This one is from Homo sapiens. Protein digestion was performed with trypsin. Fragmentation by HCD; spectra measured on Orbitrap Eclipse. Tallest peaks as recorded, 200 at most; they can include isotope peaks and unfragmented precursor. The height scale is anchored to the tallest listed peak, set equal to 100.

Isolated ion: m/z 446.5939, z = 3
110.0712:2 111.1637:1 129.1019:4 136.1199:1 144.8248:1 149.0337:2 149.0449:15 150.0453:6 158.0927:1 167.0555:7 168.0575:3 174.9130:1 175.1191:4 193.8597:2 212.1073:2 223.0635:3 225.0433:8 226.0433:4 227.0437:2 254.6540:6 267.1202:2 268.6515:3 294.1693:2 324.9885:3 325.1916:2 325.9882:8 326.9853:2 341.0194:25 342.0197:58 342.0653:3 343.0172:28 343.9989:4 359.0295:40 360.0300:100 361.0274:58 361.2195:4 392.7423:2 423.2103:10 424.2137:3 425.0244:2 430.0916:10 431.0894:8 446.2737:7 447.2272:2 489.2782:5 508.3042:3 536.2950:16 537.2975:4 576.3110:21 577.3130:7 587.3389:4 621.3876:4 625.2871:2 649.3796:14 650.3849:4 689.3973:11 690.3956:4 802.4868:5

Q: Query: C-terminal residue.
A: Arginine, i.e. R.

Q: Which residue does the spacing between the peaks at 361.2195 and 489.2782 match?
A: Spacing 128.0587 -> glutamine (Q), residue mass 128.0586.

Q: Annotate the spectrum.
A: 110.0712 imm. H, 158.0927 y1-NH3, 175.1191 y1, 212.1073 b3 2+, 268.6515 b4 2+, 294.1693 b2, 325.1916 b5 2+, 361.2195 y3, 392.7423 y7-H2O 2+, 423.2103 b3, 424.2137 b3 M+1, 489.2782 y4, 536.2950 b4, 537.2975 b4 M+1, 576.3110 y5, 577.3130 y5 M+1, 621.3876 a5, 649.3796 b5, 650.3849 b5 M+1, 689.3973 y6, 690.3956 y6 M+1, 802.4868 y7

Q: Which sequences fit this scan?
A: {"RHEILLSQSVR": "99%"}

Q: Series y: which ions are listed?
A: y1, y3, y4, y5, y6 and y7.

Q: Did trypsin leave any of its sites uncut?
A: Count: 1. Location: after R1.

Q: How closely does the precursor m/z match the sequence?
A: Computed m/z 446.5931, giving +1.7 ppm error.

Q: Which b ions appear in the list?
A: b2, b3, b4 and b5.